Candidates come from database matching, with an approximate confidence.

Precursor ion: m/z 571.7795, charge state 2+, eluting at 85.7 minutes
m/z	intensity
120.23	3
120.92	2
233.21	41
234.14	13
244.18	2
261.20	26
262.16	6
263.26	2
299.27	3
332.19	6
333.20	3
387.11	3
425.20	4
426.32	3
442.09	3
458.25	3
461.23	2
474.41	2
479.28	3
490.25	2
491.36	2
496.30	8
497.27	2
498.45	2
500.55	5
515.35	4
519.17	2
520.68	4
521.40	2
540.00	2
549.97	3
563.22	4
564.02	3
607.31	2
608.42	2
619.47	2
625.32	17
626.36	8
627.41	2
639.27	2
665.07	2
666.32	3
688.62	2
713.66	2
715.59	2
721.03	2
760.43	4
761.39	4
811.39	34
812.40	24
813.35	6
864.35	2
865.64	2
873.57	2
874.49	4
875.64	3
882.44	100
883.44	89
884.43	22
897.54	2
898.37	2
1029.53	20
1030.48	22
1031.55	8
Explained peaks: {"y2 +DK": 262.16, "y3 +Y": 425.20, "y4 +A": 496.30, "y5 +E": 625.32, "y6 +W": 811.39, "y7 +A": 882.44, "y8 +F": 1029.53, "y8^2+": 515.35, "b2 +LF": 261.20, "b3 +A": 332.19, "y4-17": 479.28, "y5-18": 607.31, "a2": 233.21, "immonium F": 120.23, "y4 13C": 497.27, "y5 13C": 626.36}
Putative IDs:
#1 LFAWEAYDK, probability 99%
PTMs: none
Monoisotopic mass: 1141.5444 Da
Share of listed intensity explained: 50%
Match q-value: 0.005
Taxon: Homo sapiens
Specificity: one end was not made by the enzyme

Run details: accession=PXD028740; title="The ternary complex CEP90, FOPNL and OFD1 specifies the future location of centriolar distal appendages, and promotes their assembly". Sample from Homo sapiens. Sample conditions: strain: HEK293 Flp-In T-REx; material: centrosome-nucleus complexes; extract: streptavidin pull-down (BioID). Protein digestion was performed with trypsin. Setup: Orbitrap Fusion, CID. The fragment scans are low resolution (about ±0.5 m/z).